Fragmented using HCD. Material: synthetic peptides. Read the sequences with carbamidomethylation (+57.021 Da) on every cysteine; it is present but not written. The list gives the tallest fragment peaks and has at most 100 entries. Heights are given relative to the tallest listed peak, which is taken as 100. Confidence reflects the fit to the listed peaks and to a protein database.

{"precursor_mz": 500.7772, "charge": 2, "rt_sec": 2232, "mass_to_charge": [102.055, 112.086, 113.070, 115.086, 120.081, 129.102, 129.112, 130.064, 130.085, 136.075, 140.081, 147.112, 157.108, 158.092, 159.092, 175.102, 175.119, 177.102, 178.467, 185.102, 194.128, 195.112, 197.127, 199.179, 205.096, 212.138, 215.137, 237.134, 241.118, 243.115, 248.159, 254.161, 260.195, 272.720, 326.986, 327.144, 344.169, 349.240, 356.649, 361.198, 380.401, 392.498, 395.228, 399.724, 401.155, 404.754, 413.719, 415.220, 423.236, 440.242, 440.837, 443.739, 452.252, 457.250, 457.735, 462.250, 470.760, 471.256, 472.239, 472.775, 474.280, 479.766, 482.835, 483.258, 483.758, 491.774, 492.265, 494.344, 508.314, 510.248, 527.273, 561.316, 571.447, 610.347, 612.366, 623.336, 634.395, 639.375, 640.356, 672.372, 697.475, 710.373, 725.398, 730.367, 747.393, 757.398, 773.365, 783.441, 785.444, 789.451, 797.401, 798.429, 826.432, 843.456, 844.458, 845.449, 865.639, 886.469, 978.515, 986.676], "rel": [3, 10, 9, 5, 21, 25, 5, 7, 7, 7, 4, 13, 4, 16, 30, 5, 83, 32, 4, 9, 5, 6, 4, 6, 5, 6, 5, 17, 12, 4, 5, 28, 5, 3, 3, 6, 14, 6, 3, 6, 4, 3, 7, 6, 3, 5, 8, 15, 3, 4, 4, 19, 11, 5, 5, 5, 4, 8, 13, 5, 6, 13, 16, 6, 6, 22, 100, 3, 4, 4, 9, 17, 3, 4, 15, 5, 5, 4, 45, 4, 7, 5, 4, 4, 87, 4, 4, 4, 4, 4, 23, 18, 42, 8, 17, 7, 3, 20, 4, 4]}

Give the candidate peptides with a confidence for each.
PRWSLWR
Est. probability: 99%
Competing matches: none in contention

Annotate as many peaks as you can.
112.086 imm R-NH3; 129.112 imm R; 157.108 y1-H2O; 158.092 y1-NH3; 159.092 imm W; 175.119 y1; 237.134 b2-NH3; 254.161 b2; 344.169 y2-NH3; 361.198 y2; 413.719 b6++; 440.242 b3; 443.739 y6-NH3++; 452.252 y6++; 457.250 y3-NH3; 474.280 y3; 491.774 parent-H2O++; 492.265 parent-NH3++; 510.248 b4-NH3; 527.273 b4; 561.316 y4; 612.366 a5; 623.336 b5-NH3; 640.356 b5; 730.367 y5-NH3; 747.393 y5; 826.432 b6; 886.469 y6-NH3

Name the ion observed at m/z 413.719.
mz=413.719; ion=b6++; description=the first 6 residues (PRWSLW), charge 2+

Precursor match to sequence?
The calculated m/z equals 500.7774; accordingly, the error equals -0.4 ppm.

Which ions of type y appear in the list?
y1, y2, y3, y4, y5 and y6.